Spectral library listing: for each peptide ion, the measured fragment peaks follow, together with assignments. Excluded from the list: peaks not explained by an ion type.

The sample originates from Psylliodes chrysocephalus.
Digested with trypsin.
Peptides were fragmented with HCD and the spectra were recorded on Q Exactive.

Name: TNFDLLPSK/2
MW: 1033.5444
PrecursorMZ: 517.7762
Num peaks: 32
74.061 27 a1
84.081 5 immonium K-NH3
86.097 22 immonium L/I
120.081 21 immonium F
129.102 16 y1-H2O
130.086 10 y1-NH3
147.113 33 y1
183.149 8 LP-CO internal
188.103 8 a2
198.087 5 b2-H2O
199.071 11 b2-NH3
199.180 4 LL-CO internal
201.123 19 DL-CO internal
211.144 5 LP internal
216.098 54 b2
216.134 2 y2-H2O
227.174 2 LL internal
229.119 13 DL internal
234.145 11 y2
262.118 2 NF internal
313.187 9 y3-H2O
331.197 100 y3
342.202 6 DLL internal
376.187 9 FDL internal
411.260 3 LLPS internal
444.281 14 y4
461.165 10 b4-NH3
490.230 2 NFDL internal
557.365 24 y5
574.255 3 b5-NH3
672.389 14 y6
819.460 20 y7
Assignment confidence: highly likely

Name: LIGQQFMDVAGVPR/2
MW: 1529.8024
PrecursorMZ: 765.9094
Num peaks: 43
120.081 9 immonium F
129.066 4 AG internal
169.134 5 VP-CO internal
171.113 5 IG internal
175.119 9 y1
186.087 27 GQ internal
197.129 4 VP internal
199.181 100 a2
227.175 45 b2
248.139 4 QF-CO internal
255.146 8 y2-NH3
257.124 6 QQ internal
272.172 77 y2
276.133 4 QF internal
284.196 8 b3
299.172 11 IGQ internal
314.146 22 GQQ internal
371.240 7 y3
384.261 4 a4
412.257 12 b4
427.231 8 IGQQ internal
428.262 35 y4
461.215 8 GQQF internal
499.299 43 y5
523.291 6 b5-NH3
540.320 7 b5
551.280 11 y10-H2O 2+
560.284 4 y10 2+
598.368 39 y6
615.309 13 y11-H2O 2+
644.310 4 y12-NH3 2+
670.357 3 b6-NH3
687.376 4 b6
713.395 45 y7
756.902 4 precursor-H2O 2+
844.435 66 y8
991.504 95 y9
1101.554 6 y10-H2O
1102.537 18 y10-NH3
1119.562 53 y10
1247.618 5 y11
1287.618 9 y12-NH3
1304.642 79 y12
Assignment confidence: almost certain